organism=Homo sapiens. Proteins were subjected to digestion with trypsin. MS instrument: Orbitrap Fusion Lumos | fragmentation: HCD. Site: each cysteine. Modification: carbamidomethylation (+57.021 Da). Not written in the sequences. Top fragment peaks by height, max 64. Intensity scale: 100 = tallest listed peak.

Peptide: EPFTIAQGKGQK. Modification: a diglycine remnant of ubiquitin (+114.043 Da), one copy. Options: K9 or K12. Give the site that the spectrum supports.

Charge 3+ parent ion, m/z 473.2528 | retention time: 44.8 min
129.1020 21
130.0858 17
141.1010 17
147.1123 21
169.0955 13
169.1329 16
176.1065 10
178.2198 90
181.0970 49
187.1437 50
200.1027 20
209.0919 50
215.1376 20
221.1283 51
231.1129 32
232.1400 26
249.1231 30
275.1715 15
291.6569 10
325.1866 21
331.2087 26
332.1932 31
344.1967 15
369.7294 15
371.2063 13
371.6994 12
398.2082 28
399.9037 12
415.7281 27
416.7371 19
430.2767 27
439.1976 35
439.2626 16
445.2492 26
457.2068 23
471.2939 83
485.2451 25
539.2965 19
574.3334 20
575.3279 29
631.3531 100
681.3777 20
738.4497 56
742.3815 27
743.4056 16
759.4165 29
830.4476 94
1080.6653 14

Supporting ion data: y1+ at 147.1123, y2+ at 275.1715 and y3+ at 332.1932. Fit: K9, not K12. Site assignment: K9 (EPFTIAQGK[+114.0429]GQK).

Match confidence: near certain
Annotation: y5+ = 631.35, y7+ = 830.45, b2-H2O+ = 209.09, y3+ = 332.19, y6+ = 759.42, y7++ = 415.73, y6-NH3+ = 742.38, int(QGK[+114.0429]G) = 485.25, b4-H2O+ = 457.21, y1-H2O+ = 129.10, y1+ = 147.11, y4+ = 574.33, y1-NH3+ = 130.09, y2+ = 275.17, y6-NH3++ = 371.70